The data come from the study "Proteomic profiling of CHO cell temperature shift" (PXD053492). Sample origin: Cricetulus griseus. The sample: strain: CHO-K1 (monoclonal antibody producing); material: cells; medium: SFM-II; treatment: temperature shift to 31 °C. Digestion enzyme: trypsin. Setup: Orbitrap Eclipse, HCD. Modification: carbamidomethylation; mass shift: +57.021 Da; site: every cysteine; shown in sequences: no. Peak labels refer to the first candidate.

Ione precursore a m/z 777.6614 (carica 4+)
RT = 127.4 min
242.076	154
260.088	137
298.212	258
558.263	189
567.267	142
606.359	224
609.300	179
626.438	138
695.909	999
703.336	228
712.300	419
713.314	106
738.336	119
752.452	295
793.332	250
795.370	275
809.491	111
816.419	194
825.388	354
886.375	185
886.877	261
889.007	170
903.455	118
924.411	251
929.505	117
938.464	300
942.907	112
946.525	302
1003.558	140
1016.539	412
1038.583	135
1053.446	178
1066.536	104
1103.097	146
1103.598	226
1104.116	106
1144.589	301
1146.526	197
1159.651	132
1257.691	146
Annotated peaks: y5 626.44 | y12^2 695.91 | y13^2 +L 752.45 | y15^2 +CI 889.01 | y16^2 +D 946.53 | y18^2 +AL 1038.58 | y19^2 +E 1103.10 | y20^2 +L 1159.65 | b3 +DGS 260.09 | b10 903.46 | y22-H2O^2 1257.69 | b3-H2O 242.08 | y19^2+i 1103.60
Call: DGSASGTTLLEALDCILPPTRPTDKPLRL
P(correct): 90%
Modified residues: only the fixed ones
Formula: C134H227N37O45S
Precursor error: -5.4 ppm
Bond coverage: 9 of 28
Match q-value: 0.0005
Residues whose order the peaks leave open: D1-S3, A4-L9, A12-L13, C15-I16, P18-D24, K25-L29